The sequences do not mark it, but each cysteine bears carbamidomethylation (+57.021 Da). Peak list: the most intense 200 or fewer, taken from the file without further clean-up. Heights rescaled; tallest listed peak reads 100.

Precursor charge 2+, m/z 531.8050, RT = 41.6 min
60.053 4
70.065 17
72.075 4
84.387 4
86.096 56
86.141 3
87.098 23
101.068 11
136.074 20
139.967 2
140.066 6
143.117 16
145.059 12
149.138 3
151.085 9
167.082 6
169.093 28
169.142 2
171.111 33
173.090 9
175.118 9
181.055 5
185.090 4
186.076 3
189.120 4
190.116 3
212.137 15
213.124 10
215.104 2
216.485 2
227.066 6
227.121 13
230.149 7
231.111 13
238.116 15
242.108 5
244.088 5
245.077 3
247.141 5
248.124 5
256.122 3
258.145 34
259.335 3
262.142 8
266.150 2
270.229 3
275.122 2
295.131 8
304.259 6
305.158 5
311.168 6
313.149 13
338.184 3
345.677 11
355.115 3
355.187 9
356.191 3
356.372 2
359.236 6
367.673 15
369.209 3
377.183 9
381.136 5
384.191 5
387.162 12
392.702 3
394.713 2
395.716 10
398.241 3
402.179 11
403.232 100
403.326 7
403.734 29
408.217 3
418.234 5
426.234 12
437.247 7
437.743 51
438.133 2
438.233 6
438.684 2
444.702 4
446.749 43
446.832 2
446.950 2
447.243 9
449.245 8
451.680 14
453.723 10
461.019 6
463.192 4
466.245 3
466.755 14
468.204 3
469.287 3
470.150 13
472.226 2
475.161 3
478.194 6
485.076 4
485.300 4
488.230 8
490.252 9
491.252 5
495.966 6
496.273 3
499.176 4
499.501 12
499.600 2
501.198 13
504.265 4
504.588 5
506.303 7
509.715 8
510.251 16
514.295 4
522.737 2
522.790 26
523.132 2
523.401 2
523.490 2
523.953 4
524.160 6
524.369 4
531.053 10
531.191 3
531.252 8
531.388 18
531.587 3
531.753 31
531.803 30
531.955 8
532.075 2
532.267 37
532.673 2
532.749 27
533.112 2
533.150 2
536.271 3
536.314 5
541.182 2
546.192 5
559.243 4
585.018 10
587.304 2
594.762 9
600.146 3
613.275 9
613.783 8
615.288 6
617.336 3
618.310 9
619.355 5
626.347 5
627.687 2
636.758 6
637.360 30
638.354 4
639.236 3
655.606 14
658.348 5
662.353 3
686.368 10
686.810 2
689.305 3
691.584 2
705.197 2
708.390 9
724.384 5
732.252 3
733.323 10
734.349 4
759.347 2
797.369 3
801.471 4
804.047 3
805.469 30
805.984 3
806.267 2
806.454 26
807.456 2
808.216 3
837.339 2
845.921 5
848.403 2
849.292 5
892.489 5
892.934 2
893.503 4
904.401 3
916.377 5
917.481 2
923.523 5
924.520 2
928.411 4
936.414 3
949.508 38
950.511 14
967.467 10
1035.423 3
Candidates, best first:
1) IGSPATVVYR [high]
Modifications: none | Monoisotopic mass: 1061.5869 Da | Mass error: +8.0 ppm | Matched intensity: 41% | Protein match: Magnesium chelatase (HFX_1268, I3R421) | Protein positions: 661-670 | Precursor neutral mass: 1061.595 Da
Peak identities:
y1	175.118
y2	338.184
y3	437.247
y4	536.314
y5	637.360
y6	708.390
y7	805.469
y7++	403.232
y8	892.489
y8++	446.749
y9	949.508
b2	171.111
b3	258.145
b5	426.234
b7	626.347
y5-H2O	619.355
y7-NH3++	394.713
y8-H2O++	437.743
y8-NH3++	438.233
y9-H2O++	466.245
y9-NH3++	466.755
b5-H2O	408.217
a2	143.117
a3	230.149
a5	398.241
precursor-H2O++	522.790
precursor++	531.803
int GS	145.059
int SP-H2O	167.082
int SP	185.090
int GSPA	313.149
imm P	70.065
imm L/I	86.096
imm Y	136.074
y7++ isotope	403.734
y9 isotope	950.511

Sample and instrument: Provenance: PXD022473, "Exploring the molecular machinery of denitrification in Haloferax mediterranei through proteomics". The sample material stems from Haloferax mediterranei ATCC 33500. Experimental condition: strain: R-4 (ATCC 33500); material: membrane fraction (detergent micelles); genotype: wild type; treatment: anaerobic with 50 mM nitrate (denitrifying); time: 6 days anaerobic incubation; medium: 20% salt water with 0.5% yeast extract; extract: Triton X-100 solubilised membrane proteins; method: reversed-phase peptide LC, positive ESI QTOF, Auto MS/MS. Enzymatic digestion was performed using trypsin. Method used for fragmentation: CID.